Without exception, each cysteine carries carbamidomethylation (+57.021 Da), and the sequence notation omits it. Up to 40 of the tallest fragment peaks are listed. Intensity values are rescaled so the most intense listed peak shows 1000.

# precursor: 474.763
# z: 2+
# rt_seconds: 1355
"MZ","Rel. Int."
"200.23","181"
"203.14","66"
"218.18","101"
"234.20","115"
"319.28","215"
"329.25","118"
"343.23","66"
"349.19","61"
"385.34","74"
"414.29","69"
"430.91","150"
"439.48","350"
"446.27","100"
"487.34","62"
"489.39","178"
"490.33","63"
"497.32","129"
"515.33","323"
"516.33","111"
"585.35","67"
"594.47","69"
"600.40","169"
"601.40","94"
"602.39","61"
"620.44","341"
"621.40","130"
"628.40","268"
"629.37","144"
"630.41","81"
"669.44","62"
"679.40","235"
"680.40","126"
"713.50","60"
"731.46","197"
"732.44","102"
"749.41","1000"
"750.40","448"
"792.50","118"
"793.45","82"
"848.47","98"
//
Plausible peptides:
- AKEMGITAK (very strong, 99%)
PTMs: none
Molecular formula: C40H73N11O13S
Calculated mass: 947.5110 Da
Explained intensity: 54%
Bonds covered: 6 of 8
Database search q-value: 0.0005
Residues the ladder does not order: G5-I6, A8-K9
Interpreted peaks:
y7	749.41
y7 isotope	750.40
y8(2+)	439.48
y6	620.44
y3	319.28
b7	731.46
b2	200.23
y5	489.39
y6 isotope	621.40
b3	329.25
y2	218.18
b6	630.41
y4-H2O	414.29
y5 isotope	490.33
b7-H2O	713.50

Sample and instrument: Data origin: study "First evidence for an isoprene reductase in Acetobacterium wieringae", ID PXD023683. Sample details: organism: enrichment culture (Acetobacterium wieringae and Comamonas sp.); material: cells; medium: H2/bicarbonate minimal medium; treatment: isoprene; time: 10 days. Digestion: trypsin. Peptides were fragmented with HCD and the spectra were recorded on Orbitrap Fusion Lumos. Fragment m/z values are accurate only to about 0.5.